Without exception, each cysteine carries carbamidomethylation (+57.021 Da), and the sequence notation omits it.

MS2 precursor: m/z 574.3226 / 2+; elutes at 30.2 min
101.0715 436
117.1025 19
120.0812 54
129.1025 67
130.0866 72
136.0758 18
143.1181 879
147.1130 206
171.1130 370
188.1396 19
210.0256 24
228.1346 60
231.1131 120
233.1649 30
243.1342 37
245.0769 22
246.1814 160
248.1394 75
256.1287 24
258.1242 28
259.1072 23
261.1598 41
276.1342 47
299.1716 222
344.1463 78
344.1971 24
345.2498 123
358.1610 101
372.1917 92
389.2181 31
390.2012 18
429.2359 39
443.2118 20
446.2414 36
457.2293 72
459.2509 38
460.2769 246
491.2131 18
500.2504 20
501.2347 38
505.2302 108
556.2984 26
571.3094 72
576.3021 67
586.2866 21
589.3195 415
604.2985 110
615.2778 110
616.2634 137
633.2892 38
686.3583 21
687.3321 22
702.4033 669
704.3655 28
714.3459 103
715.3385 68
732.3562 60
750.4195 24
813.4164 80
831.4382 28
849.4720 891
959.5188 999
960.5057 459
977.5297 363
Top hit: AVQFLEDVVK
Estimated confidence: near certain, 99%
Matched intensity: 84%
Bonds covered: 8 of 9
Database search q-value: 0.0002
Protein: Ribosomal protein L22, putative (ACA1_267880, L8H2L6)
Order not fixed by the main ion series: A1-V2
Peak assignments: 101.0715 = Imm-Q; 120.0812 = Imm-F; 129.1025 = y1-H2O; 130.0866 = y1-NH3; 143.1181 = a2; 147.1130 = y1; 171.1130 = b2; 228.1346 = internal VQ; 233.1649 = internal FL-CO; 243.1342 = internal LE; 245.0769 = internal ED; 246.1814 = y2; 248.1394 = internal QF-CO; 261.1598 = internal FL; 276.1342 = internal QF; 299.1716 = b3; 344.1463 = internal EDV; 345.2498 = y3; 358.1610 = internal LED; 372.1917 = internal FLE-H2O; 389.2181 = internal QFL; 390.2012 = internal FLE; 443.2118 = internal EDVV; 446.2414 = b4; 457.2293 = internal LEDV; 460.2769 = y4; 505.2302 = internal FLED; 571.3094 = y5-H2O; 589.3195 = y5; 702.4033 = y6; 849.4720 = y7; 959.5188 = y8-H2O; 960.5057 = y8-NH3; 977.5297 = y8

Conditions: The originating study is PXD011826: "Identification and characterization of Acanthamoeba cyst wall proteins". The sample comes from Acanthamoeba castellanii str. Neff. Recorded for this sample: strain: Neff; material: purified mature cyst walls. Digestion protease: trypsin.